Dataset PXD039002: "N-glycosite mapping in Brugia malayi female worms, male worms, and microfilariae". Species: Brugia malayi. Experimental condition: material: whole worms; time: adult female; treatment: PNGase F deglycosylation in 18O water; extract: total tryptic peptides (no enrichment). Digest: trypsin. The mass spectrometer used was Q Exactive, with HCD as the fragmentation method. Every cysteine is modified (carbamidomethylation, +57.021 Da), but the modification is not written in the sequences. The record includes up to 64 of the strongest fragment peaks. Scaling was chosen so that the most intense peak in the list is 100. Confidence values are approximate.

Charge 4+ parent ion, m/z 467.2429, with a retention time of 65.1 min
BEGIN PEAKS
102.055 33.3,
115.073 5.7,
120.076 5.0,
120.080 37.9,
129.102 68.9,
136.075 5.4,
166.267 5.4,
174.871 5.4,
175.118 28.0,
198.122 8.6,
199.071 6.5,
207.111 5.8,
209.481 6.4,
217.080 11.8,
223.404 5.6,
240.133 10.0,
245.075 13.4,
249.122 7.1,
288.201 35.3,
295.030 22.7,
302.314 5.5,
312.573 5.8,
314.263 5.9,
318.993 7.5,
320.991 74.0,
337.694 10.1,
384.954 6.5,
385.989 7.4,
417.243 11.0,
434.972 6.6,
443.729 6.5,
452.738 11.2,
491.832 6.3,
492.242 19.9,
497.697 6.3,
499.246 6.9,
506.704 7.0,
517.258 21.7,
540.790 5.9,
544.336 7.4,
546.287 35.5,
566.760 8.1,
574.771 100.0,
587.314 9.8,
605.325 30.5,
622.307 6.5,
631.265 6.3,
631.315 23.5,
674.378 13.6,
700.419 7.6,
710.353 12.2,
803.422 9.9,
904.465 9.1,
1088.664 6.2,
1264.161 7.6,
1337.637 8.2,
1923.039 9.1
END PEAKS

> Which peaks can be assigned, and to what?
y1 (175.118); y2 (288.201); y3 (417.243); y4 (546.287); y5 (674.378); y5 2+ (337.694); y6 (803.422); y7 (904.465); y7 2+ (452.738); y8 2+ (517.258); y9 2+ (574.771); y10 2+ (631.315); b4 (492.242); b5 (605.325); y7-H2O 2+ (443.729); y10-H2O 2+ (622.307); b2-H2O (198.122); b5-H2O (587.314); int DE-CO (217.080); int DE (245.075); Imm-E (102.055); Imm-F (120.080)

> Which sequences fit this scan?
SKFELLDETEKEELR, 0.98

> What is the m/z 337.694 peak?
m/z 337.694 represents y5 2+, namely the last 5 residues (KEELR), charge 2+.

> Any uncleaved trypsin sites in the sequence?
Yes; the enzyme missed 2, after K2 and K11.

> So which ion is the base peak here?
m/z 574.771 = y9 2+; the last 9 residues (DETEKEELR), charge 2+.

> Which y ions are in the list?
y1, y2, y3, y4, y5, y6, y7, y8, y9 and y10.